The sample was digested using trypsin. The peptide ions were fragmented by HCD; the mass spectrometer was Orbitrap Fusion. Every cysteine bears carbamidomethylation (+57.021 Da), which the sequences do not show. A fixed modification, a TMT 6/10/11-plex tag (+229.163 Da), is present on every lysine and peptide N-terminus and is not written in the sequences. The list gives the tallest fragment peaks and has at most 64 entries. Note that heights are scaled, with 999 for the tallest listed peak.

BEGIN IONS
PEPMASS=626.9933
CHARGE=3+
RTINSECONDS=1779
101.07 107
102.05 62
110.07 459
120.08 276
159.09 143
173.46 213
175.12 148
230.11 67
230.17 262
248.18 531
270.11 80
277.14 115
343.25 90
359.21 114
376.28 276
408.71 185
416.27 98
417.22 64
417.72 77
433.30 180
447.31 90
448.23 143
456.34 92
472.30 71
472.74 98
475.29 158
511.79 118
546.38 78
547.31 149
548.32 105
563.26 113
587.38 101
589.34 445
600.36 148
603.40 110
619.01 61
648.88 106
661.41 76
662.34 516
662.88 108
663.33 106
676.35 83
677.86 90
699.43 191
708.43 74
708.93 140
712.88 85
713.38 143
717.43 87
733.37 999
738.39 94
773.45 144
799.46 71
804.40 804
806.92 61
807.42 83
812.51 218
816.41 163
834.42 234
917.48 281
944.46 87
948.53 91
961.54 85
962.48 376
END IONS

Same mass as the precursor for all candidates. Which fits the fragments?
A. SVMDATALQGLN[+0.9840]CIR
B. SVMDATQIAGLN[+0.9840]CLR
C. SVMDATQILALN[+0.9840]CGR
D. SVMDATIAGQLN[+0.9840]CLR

Result: B, SVMDATQIAGLN[+0.9840]CLR.

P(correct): 0.99
Assigned peaks: 101.07 = Q immonium, 175.12 = y_1, 230.17 = tag ion, 416.27 = b_2, 448.23 = y_3, 547.31 = b_3, 563.26 = y_4, 662.34 = b_4, 676.35 = y_5, 733.37 = b_5, 804.40 = y_7, 816.41 = b_6-H2O, 834.42 = b_6, 917.48 = y_8, 944.46 = b_7-H2O, 962.48 = b_7